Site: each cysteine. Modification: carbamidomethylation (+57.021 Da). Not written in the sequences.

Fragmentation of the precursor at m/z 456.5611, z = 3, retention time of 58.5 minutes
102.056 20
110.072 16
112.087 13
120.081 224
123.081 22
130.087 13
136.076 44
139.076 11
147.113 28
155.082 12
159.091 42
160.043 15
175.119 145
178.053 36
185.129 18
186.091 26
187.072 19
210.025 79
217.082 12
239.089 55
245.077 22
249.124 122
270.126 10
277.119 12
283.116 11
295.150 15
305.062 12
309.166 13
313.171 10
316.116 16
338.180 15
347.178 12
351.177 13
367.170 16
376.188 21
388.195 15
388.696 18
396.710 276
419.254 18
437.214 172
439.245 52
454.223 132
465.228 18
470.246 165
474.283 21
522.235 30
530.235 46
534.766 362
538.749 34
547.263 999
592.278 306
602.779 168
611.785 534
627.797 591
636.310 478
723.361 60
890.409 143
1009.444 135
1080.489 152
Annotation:
| m/z | ion |
|---|---|
| 175.119 | y_1 |
| 437.214 | y_3 |
| 470.246 | y_7 2+ |
| 534.766 | y_8 2+ |
| 592.278 | y_9 2+ |
| 627.797 | y_10 2+ |
| 185.129 | b_2 |
| 723.361 | y_5-NH3 |
| 316.116 | ADE internal |
| 102.056 | immonium E |
| 112.087 | immonium R-NH3 |
| 120.081 | immonium F |
First choice: IADEAQFRFDR
Certainty: near certain
Modifications: none
Molecular formula: C60H90N18O19
Organism: Chlamydomonas reinhardtii
Neutral mass: 1366.661 Da

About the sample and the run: Organism: Chlamydomonas reinhardtii. Lipid droplets were isolated from nitrogen-starved Chlamydomonas reinhardtii wild type and two abhd1 insertional knockout mutants. Label-free proteomics compares the LD protein composition between the mutants and wild type, with three replicates each. The sample: material: isolated lipid droplets; treatment: nitrogen starvation; genotype: wild type. Digestion: trypsin. The spectra were recorded on Q Exactive HF.